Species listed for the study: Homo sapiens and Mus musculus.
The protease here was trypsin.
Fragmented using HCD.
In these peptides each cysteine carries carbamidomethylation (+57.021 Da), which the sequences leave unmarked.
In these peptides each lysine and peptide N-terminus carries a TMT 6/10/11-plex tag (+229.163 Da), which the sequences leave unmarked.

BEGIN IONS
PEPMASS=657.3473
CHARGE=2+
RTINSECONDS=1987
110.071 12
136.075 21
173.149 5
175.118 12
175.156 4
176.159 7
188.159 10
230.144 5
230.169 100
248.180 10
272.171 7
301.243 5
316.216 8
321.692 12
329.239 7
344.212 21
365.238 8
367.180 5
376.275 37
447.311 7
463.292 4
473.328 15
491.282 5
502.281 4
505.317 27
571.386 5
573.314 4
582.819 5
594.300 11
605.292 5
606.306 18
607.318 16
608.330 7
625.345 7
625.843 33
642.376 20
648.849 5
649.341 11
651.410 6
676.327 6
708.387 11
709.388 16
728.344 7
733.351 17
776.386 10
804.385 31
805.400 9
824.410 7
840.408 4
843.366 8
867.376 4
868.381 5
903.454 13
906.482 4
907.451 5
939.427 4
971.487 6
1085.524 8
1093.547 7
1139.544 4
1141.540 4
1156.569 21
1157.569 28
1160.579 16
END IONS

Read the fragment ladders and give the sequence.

From precursor m/z 657.3473 and charge 2+, the neutral mass comes to 1312.680 Da.

y ladder as read from the C-terminus, with water plus a proton (19.018) as the base:
y1 376.275: +357.257 = K(+229.16)
y2 447.311: +71.036 = A
y4 708.387: +261.076 = a gap, perhaps C(+57.02) + T, or M(+15.99) + N
Interval from the last y ion to the full peptide (MH+): 605.30 = residues left unassigned

b ions, from the N-terminus, starting at a proton (1.007):
b1 344.212: +343.205 = N with the terminal +229.16
b2 491.282: +147.070 = F
b3 606.306: +115.024 = D
b5 867.376: +261.070 = a gap, perhaps C(+57.02) + T, or M(+15.99) + N
What is left from the last b ion to MH+ less water: 428.30 = a gap, perhaps A + K(+229.16)

The steps fix NFD<gap 261.070>AK, where a mass stands for residues that they leave open.

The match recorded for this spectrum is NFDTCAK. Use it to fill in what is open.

TC(+57.02) accounts for the 261.070 gap (calc. 261.078).
Whole peptide: calculated 1312.685 Da, measured 1312.680.

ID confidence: 95%
Fragment annotation: whole tag 230.169, a(1) 316.216, b(1) 344.212, y(1) 376.275, y(2) 447.311, b(2) 491.282, b(3) 606.306, y(4) 708.387, y(5)-18 805.400, b(5) 867.376